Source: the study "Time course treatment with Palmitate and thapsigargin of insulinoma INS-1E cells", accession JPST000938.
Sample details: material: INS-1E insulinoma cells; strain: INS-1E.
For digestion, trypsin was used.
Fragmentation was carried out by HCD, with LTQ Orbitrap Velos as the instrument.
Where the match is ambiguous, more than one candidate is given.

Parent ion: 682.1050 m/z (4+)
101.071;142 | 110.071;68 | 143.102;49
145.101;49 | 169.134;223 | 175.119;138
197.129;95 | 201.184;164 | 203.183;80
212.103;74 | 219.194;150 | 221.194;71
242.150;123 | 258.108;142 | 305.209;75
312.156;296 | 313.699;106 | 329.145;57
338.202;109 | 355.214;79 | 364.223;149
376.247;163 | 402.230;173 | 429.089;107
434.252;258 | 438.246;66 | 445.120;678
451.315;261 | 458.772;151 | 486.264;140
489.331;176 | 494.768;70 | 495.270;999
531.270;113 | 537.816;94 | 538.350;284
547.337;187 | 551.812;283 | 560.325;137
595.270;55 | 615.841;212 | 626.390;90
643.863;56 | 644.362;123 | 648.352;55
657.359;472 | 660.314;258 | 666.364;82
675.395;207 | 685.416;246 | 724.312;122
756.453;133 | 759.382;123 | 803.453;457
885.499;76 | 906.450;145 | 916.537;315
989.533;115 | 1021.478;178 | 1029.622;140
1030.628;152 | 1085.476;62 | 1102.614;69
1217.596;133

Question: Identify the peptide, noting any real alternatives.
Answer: [iTRAQ8plex]-AIHTFDLQTLPVDFVEC[Carbamidomethyl]LM[Oxidation]R (0.99)

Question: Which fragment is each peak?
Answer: 101.071 is imm Q, 110.071 is imm H, 175.119 is y1, 305.209 is intact tag, 312.156 is PVD internal, 313.699 is b3++, 355.214 is b4-H2O++, 364.223 is b4++, 376.247 is b1, 486.264 is b6-H2O++, 489.331 is b2, 495.270 is b6++, 531.270 is y4-CH4SO, 551.812 is b7++, 595.270 is y4, 615.841 is b8++, 626.390 is b3, 657.359 is b9-H2O++, 660.314 is y5-CH4SO, 666.364 is b9++, 724.312 is y5, 759.382 is y6-CH4SO, 906.450 is y7-CH4SO, 989.533 is b6, 1021.478 is y8-CH4SO, 1085.476 is y8, 1102.614 is b7, 1217.596 is y10-CH4SO
Probably mixed in: [iTRAQ8plex]-ELQQLLQEAFSK[iTRAQ8plex], charge 3, m/z 681.39; its peaks: 451.315 is y1, 538.350 is y2, 547.337 is b2, 675.395 is b3, 685.416 is y3, 756.453 is y4, 803.453 is b4, 885.499 is y5, 916.537 is b5, 1029.622 is b6